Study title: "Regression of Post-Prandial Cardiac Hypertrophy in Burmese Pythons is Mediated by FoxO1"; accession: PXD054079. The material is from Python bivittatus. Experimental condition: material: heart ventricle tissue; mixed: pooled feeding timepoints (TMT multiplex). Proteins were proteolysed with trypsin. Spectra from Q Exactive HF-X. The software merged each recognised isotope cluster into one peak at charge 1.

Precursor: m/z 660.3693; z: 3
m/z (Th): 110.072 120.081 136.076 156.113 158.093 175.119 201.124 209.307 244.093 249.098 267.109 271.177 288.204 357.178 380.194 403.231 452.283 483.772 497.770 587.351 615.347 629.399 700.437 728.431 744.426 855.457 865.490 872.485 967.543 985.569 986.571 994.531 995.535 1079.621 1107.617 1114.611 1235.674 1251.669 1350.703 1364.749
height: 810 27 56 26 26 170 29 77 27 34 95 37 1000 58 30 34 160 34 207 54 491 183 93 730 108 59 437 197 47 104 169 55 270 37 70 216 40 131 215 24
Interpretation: [TMTpro]-FYIHEIQDLIDIR (0.99)
Formula: C86[13C]7H144N20[15N]2O25 | Error: +0.6 ppm | Intensity explained: 90% | Bond coverage: 11 of 12 | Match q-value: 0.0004 | Taxon: Python bivittatus | Neutral mass: 1978.086 Da
Explained peaks: 110.072: imm H | 120.081: imm F | 136.076: imm Y | 158.093: y1-NH3 | 175.119: y1 | 244.093: int(QD) | 249.098: int(HE-H2O) | 267.109: int(HE) | 271.177: y2-NH3 | 288.204: y2 | 357.178: int(IQD) | 380.194: int(IHE) | 403.231: y3 | 452.283: b1 | 497.770: b5^2 | 587.351: a2 | 615.347: b2 | 629.399: y5 | 700.437: a3 | 728.431: b3 | 744.426: y6 | 855.457: y7-NH3 | 865.490: b4 | 872.485: y7 | 985.569: y8 | 994.531: b5 | 1079.621: a6 | 1107.617: b6 | 1114.611: y9 | 1235.674: b7 | 1251.669: y10 | 1350.703: b8 | 1364.749: y11